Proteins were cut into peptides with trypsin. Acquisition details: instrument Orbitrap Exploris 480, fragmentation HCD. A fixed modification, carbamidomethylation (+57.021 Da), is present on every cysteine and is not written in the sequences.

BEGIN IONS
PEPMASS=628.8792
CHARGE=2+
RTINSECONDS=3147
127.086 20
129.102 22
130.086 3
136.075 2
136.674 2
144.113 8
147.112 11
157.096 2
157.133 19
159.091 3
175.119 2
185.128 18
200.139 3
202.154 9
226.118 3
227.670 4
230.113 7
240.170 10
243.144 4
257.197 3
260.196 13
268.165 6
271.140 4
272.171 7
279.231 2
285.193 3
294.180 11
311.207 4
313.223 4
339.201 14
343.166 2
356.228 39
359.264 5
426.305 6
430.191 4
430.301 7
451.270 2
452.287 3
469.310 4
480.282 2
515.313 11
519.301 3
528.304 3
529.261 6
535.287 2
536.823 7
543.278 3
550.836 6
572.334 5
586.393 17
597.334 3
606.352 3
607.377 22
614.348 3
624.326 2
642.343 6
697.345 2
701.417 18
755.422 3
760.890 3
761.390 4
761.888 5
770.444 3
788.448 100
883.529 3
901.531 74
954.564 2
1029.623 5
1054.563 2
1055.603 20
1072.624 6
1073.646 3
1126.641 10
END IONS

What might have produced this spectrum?
1. LAK(+43.01)LSDGVAVLK - 0.90

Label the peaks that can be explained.
788.448 is y8; 901.531 is y9; 356.228 is b3; 129.102 is y1-H2O; 1055.603 is y10-NH3; 157.133 is a2; 701.417 is y7; 185.128 is b2; 586.393 is y6; 339.201 is b3-NH3; 260.196 is y2; 147.112 is y1; 1126.641 is y11-NH3; 536.823 is y10++; 430.301 is y4; 1072.624 is y10; 359.264 is y3; 572.334 is y11++; 243.144 is int. AK(+43.01); 469.310 is b4; 770.444 is y8-H2O; 528.304 is y10-NH3++; 257.197 is int. K(+43.01)L-CO; 883.529 is y9-H2O; 285.193 is int. K(+43.01)L; 452.287 is b4-NH3; 130.086 is y1-NH3; 157.096 is int. GV; 451.270 is y9++

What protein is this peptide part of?
60 kDa heat shock protein, mitochondrial (HSPD1, P10809), residues 394 to 405.